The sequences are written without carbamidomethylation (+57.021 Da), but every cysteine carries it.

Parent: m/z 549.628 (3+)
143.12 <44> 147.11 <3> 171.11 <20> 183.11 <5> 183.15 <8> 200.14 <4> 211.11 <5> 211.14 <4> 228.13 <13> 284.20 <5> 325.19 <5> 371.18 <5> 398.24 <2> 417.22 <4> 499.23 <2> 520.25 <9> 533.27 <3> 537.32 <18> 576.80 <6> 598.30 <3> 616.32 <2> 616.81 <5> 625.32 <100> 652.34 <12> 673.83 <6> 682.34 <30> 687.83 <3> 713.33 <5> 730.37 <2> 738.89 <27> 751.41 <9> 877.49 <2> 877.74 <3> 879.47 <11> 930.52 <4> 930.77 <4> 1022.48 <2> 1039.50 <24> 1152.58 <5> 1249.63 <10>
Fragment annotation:
| m/z | ion |
|---|---|
| 147.11 | y1 +K |
| 537.32 | y4 +YRA |
| 652.34 | y5 +D |
| 751.41 | y6 +V |
| 879.47 | y7 +Q |
| 1039.50 | y8 +C |
| 520.25 | y8^2 |
| 1152.58 | y9 +L |
| 576.80 | y9^2 |
| 1249.63 | y10 +P |
| 625.32 | y10^2 |
| 682.34 | y11^2 +N |
| 738.89 | y12^2 +L |
| 171.11 | b2 +AV |
| 284.20 | b3 +L |
| 398.24 | b4 +N |
| 200.14 | y2-H2O |
| 1022.48 | y8-NH3 |
| 616.32 | y10-H2O^2 |
| 616.81 | y10-NH3^2 |
| 673.83 | y11-NH3^2 |
| 730.37 | y12-NH3^2 |
| 143.12 | a2 |
| 183.15 | int. PL-CO |
| 211.14 | int. PL |
| 228.13 | int. LN |
| 325.19 | int. LNP |
| 371.18 | int. PLC |
| 499.23 | int. PLCQ |
| 598.30 | int. PLCQV |
| 713.33 | int. PLCQVD |
Peptide: AVLNPLCQVDYRAK - secure
Modifications: only the fixed ones | Calculated mass: 1645.8610 Da | Share of listed intensity explained: 92% | Bonds covered: 10 of 13 | Measured neutral mass: 1645.862 Da | Order not fixed by the main ion series: A1-V2, Y11-A13

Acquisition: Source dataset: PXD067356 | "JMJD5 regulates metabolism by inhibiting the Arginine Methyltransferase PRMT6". Species listed for the study: Homo sapiens and Mus musculus. Conditions of this sample: genotype: JMJD5 catalytically dead mutant. Digest: trypsin. MS instrument: Orbitrap Fusion Lumos | fragmentation: HCD.